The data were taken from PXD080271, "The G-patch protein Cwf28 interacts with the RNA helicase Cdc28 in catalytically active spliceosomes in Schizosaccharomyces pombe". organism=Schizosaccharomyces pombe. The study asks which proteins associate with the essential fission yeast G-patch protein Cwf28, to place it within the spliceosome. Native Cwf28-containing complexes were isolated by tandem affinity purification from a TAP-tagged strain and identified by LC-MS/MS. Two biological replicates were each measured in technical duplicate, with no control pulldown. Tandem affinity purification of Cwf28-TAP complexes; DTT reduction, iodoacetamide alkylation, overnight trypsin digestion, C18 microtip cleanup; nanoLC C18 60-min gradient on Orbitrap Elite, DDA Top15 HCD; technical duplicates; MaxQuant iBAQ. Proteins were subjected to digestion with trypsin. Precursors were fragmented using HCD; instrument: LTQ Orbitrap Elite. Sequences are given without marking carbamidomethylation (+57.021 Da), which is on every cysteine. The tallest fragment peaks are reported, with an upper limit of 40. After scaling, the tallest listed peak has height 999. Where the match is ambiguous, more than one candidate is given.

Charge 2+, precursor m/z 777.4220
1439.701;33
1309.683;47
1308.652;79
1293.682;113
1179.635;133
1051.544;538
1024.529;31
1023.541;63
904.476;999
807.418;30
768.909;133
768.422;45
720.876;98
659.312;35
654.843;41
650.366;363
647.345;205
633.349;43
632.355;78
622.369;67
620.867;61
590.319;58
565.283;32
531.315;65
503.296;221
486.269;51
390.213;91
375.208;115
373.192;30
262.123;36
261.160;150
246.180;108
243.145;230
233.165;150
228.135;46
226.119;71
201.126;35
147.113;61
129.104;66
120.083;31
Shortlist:
1. LFNKFPFEGVEVK	99%
Mods: none
Formula: C76H112N16O19
Calculated mass: 1552.8290 Da
Bonds covered: 10 of 12
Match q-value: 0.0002
Observed mass: 1552.829 Da
Peaks accounted for: y8 = 904.476; y9 = 1051.544; b5 = 650.366; b2-H2O = 243.145; b4 = 503.296; y11++ = 647.345; a2 = 233.165; b2 = 261.160; b10 = 1179.635; precursor-NH3++ = 768.909; b3 = 375.208; y11 = 1293.682; y2 = 246.180; y12++ = 720.876; internal FNK = 390.213; b11 = 1308.652; b5-H2O = 632.355; a5 = 622.369; y5 = 531.315; b8 = 1023.541; y1 = 147.113; b10++ = 590.319; b4-NH3 = 486.269; precursor-H2O++ = 768.422; b5-NH3 = 633.349; b11++ = 654.843; Imm-F = 120.083; y7 = 807.418